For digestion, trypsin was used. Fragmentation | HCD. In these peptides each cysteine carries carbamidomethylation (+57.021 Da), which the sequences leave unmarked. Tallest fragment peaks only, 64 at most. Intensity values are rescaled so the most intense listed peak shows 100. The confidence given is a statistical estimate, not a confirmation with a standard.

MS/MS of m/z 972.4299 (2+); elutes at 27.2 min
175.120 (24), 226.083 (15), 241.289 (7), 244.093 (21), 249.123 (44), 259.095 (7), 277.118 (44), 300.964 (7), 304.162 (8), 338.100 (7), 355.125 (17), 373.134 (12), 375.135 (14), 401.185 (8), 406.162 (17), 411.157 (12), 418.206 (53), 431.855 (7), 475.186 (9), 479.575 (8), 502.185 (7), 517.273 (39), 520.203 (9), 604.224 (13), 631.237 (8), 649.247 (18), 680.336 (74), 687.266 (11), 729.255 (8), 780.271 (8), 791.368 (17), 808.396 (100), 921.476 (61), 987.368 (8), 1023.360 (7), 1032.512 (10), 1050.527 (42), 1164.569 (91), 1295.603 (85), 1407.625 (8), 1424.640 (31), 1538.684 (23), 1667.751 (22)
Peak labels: 175.120 y1, 304.162 y2, 418.206 y3, 517.273 y4, 680.336 y5, 808.396 y6, 921.476 y7, 1050.527 y8, 1164.569 y9, 1295.603 y10, 1424.640 y11, 1538.684 y12, 1667.751 y13, 277.118 b2, 406.162 b3, 520.203 b4, 649.247 b5, 1023.360 b8, 401.185 y3-NH3, 791.368 y6-NH3, 1032.512 y8-H2O, 1407.625 y11-NH3, 502.185 b4-H2O, 631.237 b5-H2O, 249.123 a2, 226.083 int EN-H2O, 244.093 int EN, 259.095 int EE, 355.125 int EEN-H2O, 373.134 int EEN, 375.135 int NEM
Candidate sequences: {"FEENEMNEIQYVNER": "99%"}
Modifications: none
Molecular formula: C82H122N22O31S
Explained intensity: 90%
Bond coverage: 13 of 14
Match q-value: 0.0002
Order not shown by the fragments: F1-E2